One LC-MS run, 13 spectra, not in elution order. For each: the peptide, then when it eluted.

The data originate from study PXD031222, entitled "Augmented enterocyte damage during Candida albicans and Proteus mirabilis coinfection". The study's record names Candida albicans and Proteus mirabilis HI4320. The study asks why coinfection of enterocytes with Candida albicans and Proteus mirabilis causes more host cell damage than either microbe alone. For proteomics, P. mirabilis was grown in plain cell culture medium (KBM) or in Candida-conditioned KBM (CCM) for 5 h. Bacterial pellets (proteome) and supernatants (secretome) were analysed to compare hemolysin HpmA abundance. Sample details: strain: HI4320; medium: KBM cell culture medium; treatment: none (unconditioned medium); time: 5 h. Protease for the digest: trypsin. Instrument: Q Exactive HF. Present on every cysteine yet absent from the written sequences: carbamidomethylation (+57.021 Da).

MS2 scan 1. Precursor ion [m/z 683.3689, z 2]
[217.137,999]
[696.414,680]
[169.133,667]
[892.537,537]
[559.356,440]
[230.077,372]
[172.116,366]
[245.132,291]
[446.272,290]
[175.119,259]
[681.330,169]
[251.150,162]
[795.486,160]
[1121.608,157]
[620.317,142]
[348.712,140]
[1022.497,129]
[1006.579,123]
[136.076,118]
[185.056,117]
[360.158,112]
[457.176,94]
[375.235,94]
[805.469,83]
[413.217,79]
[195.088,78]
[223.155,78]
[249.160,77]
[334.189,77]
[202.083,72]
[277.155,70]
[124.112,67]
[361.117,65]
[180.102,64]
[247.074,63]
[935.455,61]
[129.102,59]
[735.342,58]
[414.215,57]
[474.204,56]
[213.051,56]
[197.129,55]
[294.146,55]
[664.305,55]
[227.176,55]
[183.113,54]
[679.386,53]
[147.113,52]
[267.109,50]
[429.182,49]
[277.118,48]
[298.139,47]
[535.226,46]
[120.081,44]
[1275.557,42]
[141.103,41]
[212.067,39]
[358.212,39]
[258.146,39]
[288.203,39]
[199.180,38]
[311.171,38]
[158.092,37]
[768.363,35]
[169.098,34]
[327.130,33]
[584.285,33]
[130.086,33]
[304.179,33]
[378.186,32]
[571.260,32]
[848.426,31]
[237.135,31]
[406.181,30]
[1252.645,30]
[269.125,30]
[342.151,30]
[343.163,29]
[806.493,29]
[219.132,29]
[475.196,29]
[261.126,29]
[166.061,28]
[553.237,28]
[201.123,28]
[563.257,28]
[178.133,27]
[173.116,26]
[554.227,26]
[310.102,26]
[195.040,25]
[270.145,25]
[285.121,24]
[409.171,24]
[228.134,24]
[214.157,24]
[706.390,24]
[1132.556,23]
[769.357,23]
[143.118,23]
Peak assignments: 175.119 y_1 +R; 288.203 y_2 +L; 375.235 y_3 +S; 446.272 y_4 +A; 559.356 y_5 +L; 696.414 y_6 +H; 348.712 y_6(2+); 795.486 y_7 +V; 892.537 y_8 +P; 1006.579 y_9 +N; 1121.608 y_10 +D; 1252.645 y_11 +M; 245.132 b_2 +LM; 360.158 b_3 +D; 474.204 b_4 +N; 571.260 b_5 +P; 158.092 y_1-NH3; 358.212 y_3-NH3; 679.386 y_6-NH3; 342.151 b_3-H2O; 457.176 b_4-NH3; 554.227 b_5-NH3; 217.137 a_2; 169.133 int PV-CO; 183.113 int SL-H2O; 197.129 int PV; 201.123 int SL; 202.083 int DN-CO; 223.155 int HL-CO; 230.077 int DN; 237.135 int VH; 247.074 int MD; 251.150 int HL; 311.171 int NPV; 327.130 int DNP; 334.189 int PVH; 361.117 int MDN
Putative peptide: LMDNPVHLASLR, confident
Probable co-eluting peptide: MIIYLHGFDSTSPGNHEK, 3+, precursor 682.66. Ions: 147.113 y_1; 413.217 y_3; 681.330 y_6; 768.363 y_7; 1275.557 y_12
RT: 68.2 min

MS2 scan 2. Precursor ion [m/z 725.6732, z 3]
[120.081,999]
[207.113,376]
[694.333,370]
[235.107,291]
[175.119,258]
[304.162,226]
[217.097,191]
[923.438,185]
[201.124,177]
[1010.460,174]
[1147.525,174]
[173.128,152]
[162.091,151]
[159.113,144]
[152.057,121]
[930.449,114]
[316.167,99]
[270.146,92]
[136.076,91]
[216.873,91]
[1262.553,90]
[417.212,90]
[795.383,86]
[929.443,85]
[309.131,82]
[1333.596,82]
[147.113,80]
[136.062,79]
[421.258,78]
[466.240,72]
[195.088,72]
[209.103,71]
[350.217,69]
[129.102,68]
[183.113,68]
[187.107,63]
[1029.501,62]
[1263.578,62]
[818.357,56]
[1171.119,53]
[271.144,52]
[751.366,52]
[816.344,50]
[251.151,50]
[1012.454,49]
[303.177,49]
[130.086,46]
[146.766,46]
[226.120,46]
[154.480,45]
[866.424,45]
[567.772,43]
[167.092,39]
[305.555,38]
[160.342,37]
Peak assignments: 175.119 y_1 +R; 303.177 y_2 +Q; 466.240 y_3 +Y; 694.333 y_5 +PM; 795.383 y_6 +T; 866.424 y_7 +A; 923.438 y_8 +G; 1010.460 y_9 +S; 1147.525 y_10 +H; 1262.553 y_11 +D; 1333.596 y_12 +A; 235.107 b_2 +FS; 217.097 b_2-H2O; 316.167 b_3-H2O; 417.212 b_4-H2O; 207.113 a_2; 159.113 int SV-CO; 167.092 int GH-CO; 173.128 int VT-CO; 183.113 int VT-H2O; 187.107 int SV; 195.088 int GH; 201.124 int VT; 209.103 int HA; 270.146 int ATP; 309.131 int NGH; 120.081 imm F; 136.076 imm Y
Putative peptide: FSVTVNGHADHSGATPMYQR, confident
RT: 46.7 min

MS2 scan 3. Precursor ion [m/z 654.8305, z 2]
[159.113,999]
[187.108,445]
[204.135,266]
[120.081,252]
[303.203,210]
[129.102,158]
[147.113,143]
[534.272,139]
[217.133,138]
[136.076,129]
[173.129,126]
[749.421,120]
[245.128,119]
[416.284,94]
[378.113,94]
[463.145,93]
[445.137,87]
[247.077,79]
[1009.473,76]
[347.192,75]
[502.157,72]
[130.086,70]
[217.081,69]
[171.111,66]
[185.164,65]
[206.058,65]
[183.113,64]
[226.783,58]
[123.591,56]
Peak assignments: 147.113 y_1 +K; 204.135 y_2 +G; 303.203 y_3 +V; 416.284 y_4 +L; 1009.473 y_9; 187.108 b_2 +SV; 129.102 y_1-H2O; 130.086 y_1-NH3; 159.113 a_2; 217.081 int SE; 247.077 int MD; 378.113 int MDM
Putative peptide: SVLSEMDMLVGK, confident
RT: 140.7 min

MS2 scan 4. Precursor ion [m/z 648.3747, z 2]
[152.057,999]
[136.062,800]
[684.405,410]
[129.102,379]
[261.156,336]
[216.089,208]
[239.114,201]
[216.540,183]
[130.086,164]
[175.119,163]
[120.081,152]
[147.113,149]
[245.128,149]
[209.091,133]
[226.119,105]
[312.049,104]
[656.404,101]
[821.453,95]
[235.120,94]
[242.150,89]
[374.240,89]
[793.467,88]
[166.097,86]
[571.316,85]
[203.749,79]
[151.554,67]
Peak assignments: 147.113 y_1 +K; 261.156 y_2 +N; 374.240 y_3 +I; 571.316 b_5; 684.405 b_6 +L; 821.453 b_7 +H; 129.102 y_1-H2O; 130.086 y_1-NH3; 793.467 a_7
Putative peptide: RAETILHTINK, confident
RT: 25.8 min

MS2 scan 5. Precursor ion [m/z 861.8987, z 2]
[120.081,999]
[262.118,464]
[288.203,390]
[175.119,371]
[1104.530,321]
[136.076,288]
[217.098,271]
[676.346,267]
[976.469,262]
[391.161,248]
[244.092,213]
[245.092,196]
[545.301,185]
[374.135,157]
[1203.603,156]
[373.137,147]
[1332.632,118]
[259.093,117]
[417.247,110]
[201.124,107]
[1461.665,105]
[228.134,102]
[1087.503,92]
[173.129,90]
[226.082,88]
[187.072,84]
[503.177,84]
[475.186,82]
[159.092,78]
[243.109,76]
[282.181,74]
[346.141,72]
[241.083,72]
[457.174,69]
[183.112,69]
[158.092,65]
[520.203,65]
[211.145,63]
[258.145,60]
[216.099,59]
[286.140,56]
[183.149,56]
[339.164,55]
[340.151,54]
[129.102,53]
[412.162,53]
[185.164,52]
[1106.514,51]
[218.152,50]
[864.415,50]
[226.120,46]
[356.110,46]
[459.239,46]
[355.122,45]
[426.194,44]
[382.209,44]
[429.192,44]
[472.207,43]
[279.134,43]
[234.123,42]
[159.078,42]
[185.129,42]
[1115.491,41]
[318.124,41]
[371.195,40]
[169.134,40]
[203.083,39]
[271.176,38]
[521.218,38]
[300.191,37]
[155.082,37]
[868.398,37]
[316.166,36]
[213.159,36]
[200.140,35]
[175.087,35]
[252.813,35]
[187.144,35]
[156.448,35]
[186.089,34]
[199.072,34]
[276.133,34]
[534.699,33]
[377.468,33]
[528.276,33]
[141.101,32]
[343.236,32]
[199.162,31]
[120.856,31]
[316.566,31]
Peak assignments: 175.119 y_1 +R; 288.203 y_2 +L; 417.247 y_3 +E; 545.301 y_4 +Q; 676.346 y_5 +M; 976.469 y_7 +NW; 1104.530 y_8 +Q; 1203.603 y_9 +V; 1332.632 y_10 +E; 1461.665 y_11 +E; 262.118 b_2 +FN; 391.161 b_3 +E; 520.203 b_4 +E; 158.092 y_1-NH3; 271.176 y_2-NH3; 528.276 y_4-NH3; 1087.503 y_8-NH3; 245.092 b_2-NH3; 374.135 b_3-NH3; 503.177 b_4-NH3; 234.123 a_2; 200.140 int VQ-CO; 216.099 int NE-CO; 226.082 int NE-H2O; 228.134 int VQ; 241.083 int EE-H2O; 243.109 int QN; 244.092 int NE; 259.093 int EE; 355.122 int NEE-H2O; 371.195 int QEL; 373.137 int NEE; 472.207 int NEEV; 120.081 imm F; 159.092 imm W
Putative peptide: FNEEVQNWMQELR, confident
RT: 141.5 min

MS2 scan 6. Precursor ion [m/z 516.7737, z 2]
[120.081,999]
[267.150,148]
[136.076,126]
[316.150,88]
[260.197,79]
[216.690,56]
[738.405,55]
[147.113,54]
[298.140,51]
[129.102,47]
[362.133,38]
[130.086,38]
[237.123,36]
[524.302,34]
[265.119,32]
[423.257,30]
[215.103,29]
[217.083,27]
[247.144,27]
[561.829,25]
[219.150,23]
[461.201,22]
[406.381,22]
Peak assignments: 147.113 y_1 +K; 260.197 y_2 +L; 423.257 y_3 +Y; 524.302 y_4 +T; 738.405 y_6 +VD; 129.102 y_1-H2O; 130.086 y_1-NH3; 267.150 a_2; 215.103 int VD; 217.083 int DT; 219.150 int FV-CO; 237.123 int TY-CO; 247.144 int FV; 265.119 int TY; 298.140 int VDT-H2O; 316.150 int VDT; 120.081 imm F; 136.076 imm Y
Putative peptide: FFVDTYLK, confident
RT: 99.0 min

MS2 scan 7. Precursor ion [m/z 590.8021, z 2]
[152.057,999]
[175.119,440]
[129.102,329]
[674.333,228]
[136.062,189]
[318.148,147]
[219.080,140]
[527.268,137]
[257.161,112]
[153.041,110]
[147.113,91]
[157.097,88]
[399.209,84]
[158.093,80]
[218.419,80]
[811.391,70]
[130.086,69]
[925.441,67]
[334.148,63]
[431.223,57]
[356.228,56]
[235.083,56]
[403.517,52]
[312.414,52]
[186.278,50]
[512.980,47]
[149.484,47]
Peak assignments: 175.119 y_1 +R; 399.209 y_3 +SH; 527.268 y_4 +Q; 674.333 y_5 +F; 811.391 y_6 +H; 925.441 y_7 +N; 157.097 b_2 +GV; 158.093 y_1-NH3; 129.102 a_2
Putative peptide: GVVNHFQSHR, confident
RT: 18.6 min

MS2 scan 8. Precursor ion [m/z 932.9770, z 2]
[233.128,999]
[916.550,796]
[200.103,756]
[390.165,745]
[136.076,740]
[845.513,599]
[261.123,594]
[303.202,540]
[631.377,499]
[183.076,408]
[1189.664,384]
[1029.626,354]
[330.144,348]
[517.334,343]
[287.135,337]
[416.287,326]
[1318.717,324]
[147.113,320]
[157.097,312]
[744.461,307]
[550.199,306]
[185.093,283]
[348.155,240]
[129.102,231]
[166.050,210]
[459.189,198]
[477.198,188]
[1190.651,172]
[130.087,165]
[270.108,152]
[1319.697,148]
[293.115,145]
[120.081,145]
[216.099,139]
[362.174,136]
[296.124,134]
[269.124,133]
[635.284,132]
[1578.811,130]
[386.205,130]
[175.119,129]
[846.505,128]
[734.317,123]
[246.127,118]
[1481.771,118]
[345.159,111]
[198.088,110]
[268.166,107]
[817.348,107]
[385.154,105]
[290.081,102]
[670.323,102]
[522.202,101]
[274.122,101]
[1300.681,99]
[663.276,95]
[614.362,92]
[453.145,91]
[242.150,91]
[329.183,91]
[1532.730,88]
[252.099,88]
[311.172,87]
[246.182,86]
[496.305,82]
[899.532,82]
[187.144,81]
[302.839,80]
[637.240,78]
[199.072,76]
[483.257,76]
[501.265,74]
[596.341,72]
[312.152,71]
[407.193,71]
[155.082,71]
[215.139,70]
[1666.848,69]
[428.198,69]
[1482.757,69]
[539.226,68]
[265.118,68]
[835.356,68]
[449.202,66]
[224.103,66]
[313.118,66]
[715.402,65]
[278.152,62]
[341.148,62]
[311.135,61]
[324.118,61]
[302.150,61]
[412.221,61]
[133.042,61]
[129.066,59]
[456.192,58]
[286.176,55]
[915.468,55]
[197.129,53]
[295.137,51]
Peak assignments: 147.113 y_1 +K; 246.182 y_2 +V; 303.202 y_3 +G; 416.287 y_4 +L; 517.334 y_5 +T; 631.377 y_6 +N; 744.461 y_7 +L; 845.513 y_8 +T; 916.550 y_9 +A; 1029.626 y_10 +L; 1189.664 y_11 +C; 1318.717 y_12 +E; 1481.771 y_13 +Y; 1578.811 y_14 +P; 200.103 b_2 +AQ; 287.135 b_3 +S; 129.102 y_1-H2O; 130.087 y_1-NH3; 286.176 y_3-NH3; 1300.681 y_12-H2O; 183.076 b_2-NH3; 269.124 b_3-H2O; 270.108 b_3-NH3; 157.097 int GV; 185.093 int SP; 187.144 int TL-CO; 197.129 int TL-H2O; 198.088 int QS-H2O; 215.139 int TL; 216.099 int QS; 233.128 int PY-CO; 246.127 int CL-CO; 261.123 int PY; 265.118 int YE-CO; 274.122 int CL; 290.081 int EC; 293.115 int YE; 311.172 int TLN-H2O; 329.183 int TLN; 330.144 int SPY-H2O; 345.159 int CLA; 348.155 int SPY; 386.205 int NTLG; 390.165 int PYE; 453.145 int YEC; 477.198 int SPYE; 550.199 int PYEC; 734.317 int PYECLA; 133.042 imm C(cam); 136.076 imm Y
Putative peptide: AQSPYECLATLNTLGVK, confident
RT: 135.9 min

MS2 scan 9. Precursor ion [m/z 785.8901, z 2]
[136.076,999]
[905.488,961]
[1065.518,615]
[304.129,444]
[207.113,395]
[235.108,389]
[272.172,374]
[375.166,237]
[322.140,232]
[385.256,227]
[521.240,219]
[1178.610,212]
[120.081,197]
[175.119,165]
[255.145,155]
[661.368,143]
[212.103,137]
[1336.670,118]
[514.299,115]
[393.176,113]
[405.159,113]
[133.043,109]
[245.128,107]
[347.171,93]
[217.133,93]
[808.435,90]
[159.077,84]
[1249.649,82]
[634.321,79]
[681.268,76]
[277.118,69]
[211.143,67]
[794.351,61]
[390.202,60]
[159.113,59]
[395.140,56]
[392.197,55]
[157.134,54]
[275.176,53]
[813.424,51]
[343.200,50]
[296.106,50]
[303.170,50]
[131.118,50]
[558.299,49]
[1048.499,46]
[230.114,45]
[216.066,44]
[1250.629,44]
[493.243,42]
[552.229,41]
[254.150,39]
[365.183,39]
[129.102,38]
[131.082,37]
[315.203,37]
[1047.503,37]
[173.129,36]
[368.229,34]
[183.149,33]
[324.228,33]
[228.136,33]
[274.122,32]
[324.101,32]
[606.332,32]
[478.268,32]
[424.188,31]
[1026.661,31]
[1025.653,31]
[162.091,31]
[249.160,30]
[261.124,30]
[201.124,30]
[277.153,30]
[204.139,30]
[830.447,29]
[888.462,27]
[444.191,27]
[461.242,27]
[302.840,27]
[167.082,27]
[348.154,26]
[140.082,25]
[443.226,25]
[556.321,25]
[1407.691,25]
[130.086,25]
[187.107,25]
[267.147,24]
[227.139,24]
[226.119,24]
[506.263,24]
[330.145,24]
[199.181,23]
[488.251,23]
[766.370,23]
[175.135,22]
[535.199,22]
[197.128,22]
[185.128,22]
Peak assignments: 175.119 y_1 +R; 272.172 y_2 +P; 385.256 y_3 +I; 514.299 y_4 +E; 661.368 y_5 +F; 808.435 y_6 +F; 905.488 y_7 +P; 1065.518 y_8 +C; 1178.610 y_9 +I; 1249.649 y_10 +A; 1336.670 y_11 +S; 235.108 b_2 +YA; 322.140 b_3 +S; 393.176 b_4 +A; 506.263 b_5 +I; 255.145 y_2-NH3; 368.229 y_3-NH3; 888.462 y_7-NH3; 1047.503 y_8-H2O; 1048.499 y_8-NH3; 304.129 b_3-H2O; 375.166 b_4-H2O; 488.251 b_5-H2O; 207.113 a_2; 365.183 a_4; 478.268 a_5; 131.082 int AS-CO; 157.134 int AI-CO; 159.077 int AS; 183.149 int IP-CO; 185.128 int AI; 211.143 int IP; 212.103 int ASA-H2O; 217.133 int PF-CO; 230.114 int ASA; 245.128 int PF; 274.122 int IC; 277.118 int FE; 343.200 int ASAI; 390.202 int FEI; 392.197 int PFF; 405.159 int CPF; 424.188 int FFE; 521.240 int PFFE; 552.229 int CPFF; 634.321 int PFFEI; 120.081 imm F; 133.043 imm C(cam); 136.076 imm Y
Putative peptide: YASAICPFFEIPR, confident
RT: 146.5 min

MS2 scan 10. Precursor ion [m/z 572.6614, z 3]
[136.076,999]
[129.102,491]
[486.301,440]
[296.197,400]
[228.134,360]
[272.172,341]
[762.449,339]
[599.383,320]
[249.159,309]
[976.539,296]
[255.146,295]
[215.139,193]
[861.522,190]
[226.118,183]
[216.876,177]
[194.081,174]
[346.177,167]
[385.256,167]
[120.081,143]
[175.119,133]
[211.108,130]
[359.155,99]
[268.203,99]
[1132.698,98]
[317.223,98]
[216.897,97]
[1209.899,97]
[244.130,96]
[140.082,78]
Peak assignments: 175.119 y_1 +R; 272.172 y_2 +P; 385.256 y_3 +I; 486.301 y_4 +T; 599.383 y_5 +L; 762.449 y_6 +Y; 861.522 y_7 +V; 976.539 y_8 +D; 228.134 b_2 +VQ; 255.146 y_2-NH3; 211.108 b_2-NH3; 215.139 int LT; 244.130 int DK; 359.155 int DKD; 136.076 imm Y
Putative peptide: VQLGVDKDVYLTIPR, confident
RT: 106.4 min

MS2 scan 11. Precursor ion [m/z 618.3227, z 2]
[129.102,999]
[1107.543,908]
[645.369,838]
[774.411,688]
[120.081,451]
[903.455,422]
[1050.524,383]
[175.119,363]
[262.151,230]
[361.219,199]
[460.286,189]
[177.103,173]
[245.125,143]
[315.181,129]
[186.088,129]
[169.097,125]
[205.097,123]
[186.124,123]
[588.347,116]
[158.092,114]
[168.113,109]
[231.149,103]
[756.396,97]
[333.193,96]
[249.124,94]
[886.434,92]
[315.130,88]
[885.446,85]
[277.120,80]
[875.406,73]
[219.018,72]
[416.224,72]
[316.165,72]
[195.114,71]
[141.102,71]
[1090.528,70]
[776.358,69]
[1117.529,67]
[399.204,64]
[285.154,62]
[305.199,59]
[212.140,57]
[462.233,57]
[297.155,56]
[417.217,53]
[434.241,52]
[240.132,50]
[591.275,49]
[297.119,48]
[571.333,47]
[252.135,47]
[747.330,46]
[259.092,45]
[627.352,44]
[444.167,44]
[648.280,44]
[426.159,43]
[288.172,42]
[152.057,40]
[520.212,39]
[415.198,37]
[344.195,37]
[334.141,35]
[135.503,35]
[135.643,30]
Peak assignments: 175.119 y_1 +R; 262.151 y_2 +S; 361.219 y_3 +V; 460.286 y_4 +V; 588.347 y_5 +Q; 645.369 y_6 +G; 774.411 y_7 +E; 903.455 y_8 +E; 1050.524 y_9 +F; 1107.543 y_10 +G; 186.124 b_2 +KG; 333.193 b_3 +F; 462.233 b_4 +E; 591.275 b_5 +E; 776.358 b_7 +GQ; 158.092 y_1-NH3; 245.125 y_2-NH3; 344.195 y_3-NH3; 627.352 y_6-H2O; 756.396 y_7-H2O; 885.446 y_8-H2O; 886.434 y_8-NH3; 168.113 b_2-H2O; 169.097 b_2-NH3; 315.181 b_3-H2O; 316.165 b_3-NH3; 305.199 a_3; 434.241 a_4; 177.103 int GF-CO; 186.088 int GQ; 205.097 int GF; 249.124 int FE-CO; 259.092 int EE; 277.120 int FE; 285.154 int GQV; 297.119 int EGQ-H2O; 315.130 int EGQ; 334.141 int GFE; 120.081 imm F
Putative peptide: KGFEEGQVVSR, confident
RT: 23.7 min

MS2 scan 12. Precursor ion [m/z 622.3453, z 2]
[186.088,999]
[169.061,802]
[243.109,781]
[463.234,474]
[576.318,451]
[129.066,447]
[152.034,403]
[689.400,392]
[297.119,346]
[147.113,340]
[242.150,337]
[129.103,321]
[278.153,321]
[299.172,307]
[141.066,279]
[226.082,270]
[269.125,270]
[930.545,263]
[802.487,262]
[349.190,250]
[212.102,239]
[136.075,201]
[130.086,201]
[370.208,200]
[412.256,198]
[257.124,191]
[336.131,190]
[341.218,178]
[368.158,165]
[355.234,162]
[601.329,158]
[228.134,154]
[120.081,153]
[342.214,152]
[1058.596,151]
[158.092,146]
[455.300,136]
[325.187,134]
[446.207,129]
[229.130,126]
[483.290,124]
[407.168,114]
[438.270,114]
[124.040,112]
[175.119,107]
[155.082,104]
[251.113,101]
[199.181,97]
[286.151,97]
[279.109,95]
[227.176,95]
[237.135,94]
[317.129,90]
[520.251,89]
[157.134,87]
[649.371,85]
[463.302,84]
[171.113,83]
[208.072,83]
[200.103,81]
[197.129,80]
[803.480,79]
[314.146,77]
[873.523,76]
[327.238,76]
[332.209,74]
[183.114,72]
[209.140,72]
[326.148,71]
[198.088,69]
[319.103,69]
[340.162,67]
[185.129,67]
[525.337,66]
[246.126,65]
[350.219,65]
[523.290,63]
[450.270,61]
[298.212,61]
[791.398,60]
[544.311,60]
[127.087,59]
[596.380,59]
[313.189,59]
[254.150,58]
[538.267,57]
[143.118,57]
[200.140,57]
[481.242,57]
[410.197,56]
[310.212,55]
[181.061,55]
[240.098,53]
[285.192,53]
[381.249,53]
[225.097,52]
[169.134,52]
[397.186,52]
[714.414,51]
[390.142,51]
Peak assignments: 147.113 y_1 +K; 278.153 y_2 +M; 349.190 y_3 +A; 463.234 y_4 +N; 576.318 y_5 +L; 689.400 y_6 +L; 802.487 y_7 +L; 873.523 y_8 +A; 930.545 y_9 +G; 1058.596 y_11 +GA; 186.088 b_2 +GQ; 243.109 b_3 +G; 314.146 b_4 +A; 129.103 y_1-H2O; 130.086 y_1-NH3; 446.207 y_4-NH3; 169.061 b_2-NH3; 225.097 b_3-H2O; 226.082 b_3-NH3; 297.119 b_4-NH3; 538.267 b_7-NH3; 158.092 a_2; 286.151 a_4; 129.066 int GA; 157.134 int AL-CO; 185.129 int AL; 199.181 int LL-CO; 200.103 int AGA; 200.140 int LN-CO; 227.176 int LL; 228.134 int LN; 242.150 int GAL; 257.124 int QGA; 298.212 int ALL; 299.172 int LNA; 313.189 int AGAL; 317.129 int NAM; 341.218 int LLN; 355.234 int GALL; 412.256 int LLNA
Putative peptide: GQGAGALLLNAMK, confident
RT: 87.2 min

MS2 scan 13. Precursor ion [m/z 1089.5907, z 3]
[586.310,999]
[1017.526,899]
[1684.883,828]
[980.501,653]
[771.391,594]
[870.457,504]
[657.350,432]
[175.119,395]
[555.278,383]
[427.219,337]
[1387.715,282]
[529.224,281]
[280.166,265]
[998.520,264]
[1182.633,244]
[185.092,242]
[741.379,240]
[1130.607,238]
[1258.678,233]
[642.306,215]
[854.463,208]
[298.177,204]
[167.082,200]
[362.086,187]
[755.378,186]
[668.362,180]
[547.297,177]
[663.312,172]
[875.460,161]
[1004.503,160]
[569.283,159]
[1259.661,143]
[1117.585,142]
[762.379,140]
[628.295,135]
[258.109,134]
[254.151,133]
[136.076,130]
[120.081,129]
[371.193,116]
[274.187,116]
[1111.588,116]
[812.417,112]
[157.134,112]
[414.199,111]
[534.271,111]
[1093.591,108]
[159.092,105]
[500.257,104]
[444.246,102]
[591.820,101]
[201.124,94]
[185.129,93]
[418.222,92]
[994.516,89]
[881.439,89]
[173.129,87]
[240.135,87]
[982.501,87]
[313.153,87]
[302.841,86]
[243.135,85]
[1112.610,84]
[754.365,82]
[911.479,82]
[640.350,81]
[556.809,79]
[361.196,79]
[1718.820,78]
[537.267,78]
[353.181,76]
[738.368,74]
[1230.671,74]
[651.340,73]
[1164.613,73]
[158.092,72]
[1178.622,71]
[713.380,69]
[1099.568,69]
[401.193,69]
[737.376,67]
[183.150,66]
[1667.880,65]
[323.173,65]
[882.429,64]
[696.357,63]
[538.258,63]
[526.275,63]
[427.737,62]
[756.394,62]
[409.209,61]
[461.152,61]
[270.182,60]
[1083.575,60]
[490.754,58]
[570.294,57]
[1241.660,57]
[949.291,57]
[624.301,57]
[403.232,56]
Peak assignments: 175.119 y_1 +R; 361.196 y_2 +W; 418.222 y_3 +G; 586.310 y_5 +PA; 657.350 y_6 +A; 771.391 y_7 +N; 870.457 y_8 +V; 1017.526 y_9 +F; 1130.607 y_10 +I; 1258.678 y_11 +Q; 1387.715 y_12 +E; 1684.883 y_15 +PSI; 1178.622 y_22(2+); 298.177 b_3 +VPT; 628.295 b_6 +NTD; 741.379 b_7 +I; 854.463 b_8 +L; 911.479 b_9 +G; 998.520 b_10 +S; 1111.588 b_11 +I; 1182.633 b_12 +A; 158.092 y_1-NH3; 401.193 y_3-NH3; 569.283 y_5-NH3; 754.365 y_7-NH3; 427.219 y_8-NH3(2+); 1241.660 y_11-NH3; 1667.880 y_15-NH3; 280.166 b_3-H2O; 980.501 b_10-H2O; 1093.591 b_11-H2O; 1164.613 b_12-H2O; 270.182 a_3; 713.380 a_7; 1083.575 p-H2O(3+); 157.134 int IA-CO; 167.082 int PS-H2O; 173.129 int SI-CO; 185.092 int PS; 185.129 int IA; 201.124 int SI; 240.135 int APA; 243.135 int IE; 258.109 int EQ; 313.153 int PTN; 353.181 int IEQ-H2O; 371.193 int IEQ; 414.199 int PTNT; 529.224 int PTNTD; 555.278 int PSIEQ; 642.306 int PTNTDI; 668.362 int PSIEQI; 120.081 imm F; 159.092 imm W
Putative peptide: VPTNTDILGSIALSSLPSIEQIFVNAPAGWR, confident
RT: 187.1 min